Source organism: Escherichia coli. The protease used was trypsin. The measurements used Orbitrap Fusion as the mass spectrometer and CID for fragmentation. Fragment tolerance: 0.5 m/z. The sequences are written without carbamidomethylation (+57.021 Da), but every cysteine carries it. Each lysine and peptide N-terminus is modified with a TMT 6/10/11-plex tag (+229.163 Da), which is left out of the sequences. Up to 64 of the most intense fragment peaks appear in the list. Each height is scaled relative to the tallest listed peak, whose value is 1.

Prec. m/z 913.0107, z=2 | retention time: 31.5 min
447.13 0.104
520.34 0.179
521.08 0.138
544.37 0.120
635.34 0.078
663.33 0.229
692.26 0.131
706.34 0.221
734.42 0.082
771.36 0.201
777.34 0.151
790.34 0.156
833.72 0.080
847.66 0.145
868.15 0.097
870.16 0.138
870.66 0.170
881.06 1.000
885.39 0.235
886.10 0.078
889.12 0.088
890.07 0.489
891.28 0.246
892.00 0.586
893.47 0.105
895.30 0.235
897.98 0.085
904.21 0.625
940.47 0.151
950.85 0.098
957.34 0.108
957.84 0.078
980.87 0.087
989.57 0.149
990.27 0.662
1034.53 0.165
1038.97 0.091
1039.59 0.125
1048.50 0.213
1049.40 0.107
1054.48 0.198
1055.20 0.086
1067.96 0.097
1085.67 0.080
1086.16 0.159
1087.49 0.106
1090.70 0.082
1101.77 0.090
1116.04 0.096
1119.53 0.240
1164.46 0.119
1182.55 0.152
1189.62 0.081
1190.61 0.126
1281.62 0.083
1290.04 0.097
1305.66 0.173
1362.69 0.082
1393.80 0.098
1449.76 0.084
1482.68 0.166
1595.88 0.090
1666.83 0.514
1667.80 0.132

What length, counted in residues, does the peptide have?
Number of residues: 12.

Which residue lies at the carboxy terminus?
Residue: lysine (K).

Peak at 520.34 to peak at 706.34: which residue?
The gap comes to 186.00. The residue that fits is tryptophan (W), residue mass 186.08.

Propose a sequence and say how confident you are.
INSVQNYAWGSK (prob. 99%)

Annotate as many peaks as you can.
m/z 520.34: y3
m/z 544.37: b3
m/z 706.34: y4
m/z 771.36: b5
m/z 777.34: y5
m/z 885.39: b6
m/z 904.21: precursor-H2O++
m/z 940.47: y6
m/z 1048.50: b7
m/z 1049.40: b7 M+1
m/z 1054.48: y7
m/z 1119.53: b8
m/z 1182.55: y8
m/z 1281.62: y9
m/z 1305.66: b9
m/z 1362.69: b10
m/z 1449.76: b11
m/z 1482.68: y11

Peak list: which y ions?
y3, y4, y5, y6, y7, y8, y9 and y11.

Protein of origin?
Mannose-6-phosphate isomerase (manA, P00946), residues 5 to 16.

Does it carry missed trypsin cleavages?
No.